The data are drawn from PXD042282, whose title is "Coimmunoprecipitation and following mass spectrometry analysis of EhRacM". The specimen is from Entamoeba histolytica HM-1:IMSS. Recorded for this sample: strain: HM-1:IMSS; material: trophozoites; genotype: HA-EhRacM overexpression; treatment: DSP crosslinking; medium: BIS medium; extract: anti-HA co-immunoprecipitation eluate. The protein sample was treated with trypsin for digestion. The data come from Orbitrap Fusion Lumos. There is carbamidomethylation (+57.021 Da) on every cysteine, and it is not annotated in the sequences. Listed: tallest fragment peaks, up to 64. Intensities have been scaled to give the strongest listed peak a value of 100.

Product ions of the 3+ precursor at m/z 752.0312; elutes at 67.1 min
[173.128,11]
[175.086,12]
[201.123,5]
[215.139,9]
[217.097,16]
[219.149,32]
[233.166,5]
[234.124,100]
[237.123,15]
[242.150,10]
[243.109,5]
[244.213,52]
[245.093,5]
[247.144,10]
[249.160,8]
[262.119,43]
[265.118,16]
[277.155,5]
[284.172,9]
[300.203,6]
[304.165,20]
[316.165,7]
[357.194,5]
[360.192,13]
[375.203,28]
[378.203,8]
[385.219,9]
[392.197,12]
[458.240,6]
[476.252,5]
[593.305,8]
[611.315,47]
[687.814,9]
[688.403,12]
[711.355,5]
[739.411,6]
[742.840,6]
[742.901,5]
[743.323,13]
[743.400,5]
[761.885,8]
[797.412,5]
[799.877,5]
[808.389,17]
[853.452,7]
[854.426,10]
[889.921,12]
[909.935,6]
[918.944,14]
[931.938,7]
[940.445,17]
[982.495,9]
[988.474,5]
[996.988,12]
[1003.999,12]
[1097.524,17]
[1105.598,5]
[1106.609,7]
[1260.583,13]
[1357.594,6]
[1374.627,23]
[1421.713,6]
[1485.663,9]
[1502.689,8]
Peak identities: 284.172 y2+ +HK; 385.219 y3+ +T; 611.315 y5+ +PE; 739.411 y6+ +K; 853.452 y7+ +N; 982.495 y8+ +E; 1097.524 y9+ +D; 1260.583 y10+ +Y; 1374.627 y11+ +N; 687.814 y11++; 1502.689 y12+ +Q; 808.389 y13++ +L; 889.921 y14++ +Y; 940.445 y15++ +T; 996.988 y16++ +L; 262.119 b2+ +NF; 375.203 b3+ +L; 476.252 b4+ +T; 593.305 y5-H2O+; 1357.594 y11-NH3+; 1485.663 y12-NH3+; 742.840 y12-H2O++; 799.877 y13-NH3++; 931.938 y15-NH3++; 988.474 y16-NH3++; 245.093 b2-NH3+; 357.194 b3-H2O+; 458.240 b4-H2O+; 234.124 a2+; 215.139 internal-LT; 237.123 internal-TY-CO; 242.150 internal-LQ; 243.109 internal-QN; 249.160 internal-YL-CO; 265.118 internal-TY; 277.155 internal-YL; 360.192 internal-LTY-H2O; 378.203 internal-LTY
Candidates:
  NFLTYLQNYDENKPETHK [99%]
Formula: C101H148N26O33 | Calculated monoisotopic mass: 2253.0702 Da | Precursor mass error: +0.7 ppm | Share of listed intensity explained: 64% | Bond coverage: 14 of 17 | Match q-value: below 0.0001 | Residues the ladder does not order: N1-F2, P14-E15, H17-K18